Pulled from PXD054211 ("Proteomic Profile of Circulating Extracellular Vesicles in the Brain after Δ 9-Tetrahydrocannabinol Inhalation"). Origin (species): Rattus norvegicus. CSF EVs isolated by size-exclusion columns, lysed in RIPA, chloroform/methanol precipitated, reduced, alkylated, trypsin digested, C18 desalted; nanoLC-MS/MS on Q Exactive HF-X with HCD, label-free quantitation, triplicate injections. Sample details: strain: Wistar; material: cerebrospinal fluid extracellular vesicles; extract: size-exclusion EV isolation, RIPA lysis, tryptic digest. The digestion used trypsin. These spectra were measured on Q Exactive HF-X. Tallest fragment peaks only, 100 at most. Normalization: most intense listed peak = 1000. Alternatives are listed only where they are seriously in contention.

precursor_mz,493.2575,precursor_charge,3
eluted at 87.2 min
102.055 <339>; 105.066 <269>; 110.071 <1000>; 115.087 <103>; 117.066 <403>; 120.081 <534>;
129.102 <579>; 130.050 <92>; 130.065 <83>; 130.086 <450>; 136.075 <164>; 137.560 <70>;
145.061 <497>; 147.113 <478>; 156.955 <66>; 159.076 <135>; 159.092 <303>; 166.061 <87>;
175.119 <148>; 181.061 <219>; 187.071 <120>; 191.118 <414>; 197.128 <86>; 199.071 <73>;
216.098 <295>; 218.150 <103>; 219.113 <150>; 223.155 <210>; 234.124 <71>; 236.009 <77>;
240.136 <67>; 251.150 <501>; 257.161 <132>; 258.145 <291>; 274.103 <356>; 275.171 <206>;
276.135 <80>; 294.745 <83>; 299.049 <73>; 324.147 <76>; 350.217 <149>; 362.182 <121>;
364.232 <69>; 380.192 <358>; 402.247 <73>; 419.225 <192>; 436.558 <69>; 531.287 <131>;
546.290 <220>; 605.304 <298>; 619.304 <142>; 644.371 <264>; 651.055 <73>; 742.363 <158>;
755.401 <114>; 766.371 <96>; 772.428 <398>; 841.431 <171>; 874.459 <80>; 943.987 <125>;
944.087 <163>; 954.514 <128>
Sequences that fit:
#1 SGELHLVHWNSAK, probability 99%
Elemental formula: C66H100N20O19
Calculated monoisotopic mass: 1476.7474 Da
Mass error: +2.2 ppm
Share of listed intensity explained: 49%
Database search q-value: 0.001
Species: Rattus norvegicus
Order taken from the database: S1-G2, N10-S11
Ions assigned: 110.071: imm. H, 129.102: y1-H2O, 145.061: b2, 147.113: y1, 130.086: y1-NH3, 117.066: a2, 380.192: internal-ELH, 274.103: b3, 102.055: imm. E, 159.092: imm. W, 605.304: y5, 546.290: y9^2+, 419.225: y4, 841.431: y7, 742.363: y6, 350.217: internal-HLV, 954.514: y8, 362.182: internal-ELH-H2O, 218.150: y2, 364.232: internal-LHL